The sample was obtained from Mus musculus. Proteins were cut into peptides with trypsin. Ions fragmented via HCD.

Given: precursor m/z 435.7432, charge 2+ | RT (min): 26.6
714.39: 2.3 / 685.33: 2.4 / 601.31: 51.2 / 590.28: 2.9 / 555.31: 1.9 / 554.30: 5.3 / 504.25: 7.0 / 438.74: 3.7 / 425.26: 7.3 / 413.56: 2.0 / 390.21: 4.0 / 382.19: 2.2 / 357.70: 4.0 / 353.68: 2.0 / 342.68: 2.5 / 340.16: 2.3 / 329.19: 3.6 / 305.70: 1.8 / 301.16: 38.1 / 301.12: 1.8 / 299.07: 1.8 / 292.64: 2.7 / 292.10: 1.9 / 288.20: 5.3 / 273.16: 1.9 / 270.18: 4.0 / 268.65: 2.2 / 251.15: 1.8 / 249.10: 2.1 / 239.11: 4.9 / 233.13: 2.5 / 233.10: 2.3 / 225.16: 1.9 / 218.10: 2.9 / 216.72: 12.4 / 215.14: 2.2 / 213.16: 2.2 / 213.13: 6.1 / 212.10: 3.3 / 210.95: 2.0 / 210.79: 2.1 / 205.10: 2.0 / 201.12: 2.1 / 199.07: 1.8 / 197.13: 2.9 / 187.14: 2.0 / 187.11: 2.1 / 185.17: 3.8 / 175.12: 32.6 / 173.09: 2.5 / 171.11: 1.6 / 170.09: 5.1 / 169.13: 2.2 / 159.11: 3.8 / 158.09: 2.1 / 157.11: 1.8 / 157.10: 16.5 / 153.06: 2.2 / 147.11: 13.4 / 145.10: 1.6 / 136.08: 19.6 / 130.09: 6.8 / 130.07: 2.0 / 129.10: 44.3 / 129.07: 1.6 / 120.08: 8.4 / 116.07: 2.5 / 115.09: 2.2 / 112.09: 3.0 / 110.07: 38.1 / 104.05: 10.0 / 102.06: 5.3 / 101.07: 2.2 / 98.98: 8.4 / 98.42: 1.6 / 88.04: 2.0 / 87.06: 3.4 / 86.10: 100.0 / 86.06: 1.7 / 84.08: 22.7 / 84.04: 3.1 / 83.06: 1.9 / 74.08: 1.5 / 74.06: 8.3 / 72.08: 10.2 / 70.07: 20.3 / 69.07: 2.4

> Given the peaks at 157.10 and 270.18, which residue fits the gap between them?
That is a gap of 113.08, so it matches leucine or isoleucine (L/I) (residue mass 113.08).

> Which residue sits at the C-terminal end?
Arginine, written R.

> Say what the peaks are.
175.12	y1
390.21	y3
504.25	y4
601.31	y5
301.16	y5²⁺
714.39	y6
357.70	y6²⁺
157.10	b2
270.18	b3
157.11	y1-H2O
158.09	y1-NH3
292.64	y5-NH3²⁺
129.10	a2
185.17	internal-VI-CO
212.10	internal-PN
213.16	internal-VI
340.16	internal-PNQ
70.07	imm P
72.08	imm V
84.04	imm Q-NH3
86.10	imm L/I
87.06	imm N
101.07	imm Q
112.09	imm R-NH3

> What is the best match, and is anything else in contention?
GVIPNQSR
Reliability: strong
Close rivals: none in contention

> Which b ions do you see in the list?
b2 and b3.

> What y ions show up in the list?
y1, y3, y4, y5 and y6.

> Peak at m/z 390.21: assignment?
Peak m/z 390.21 -> y3: the last 3 residues (QSR), charge 1+.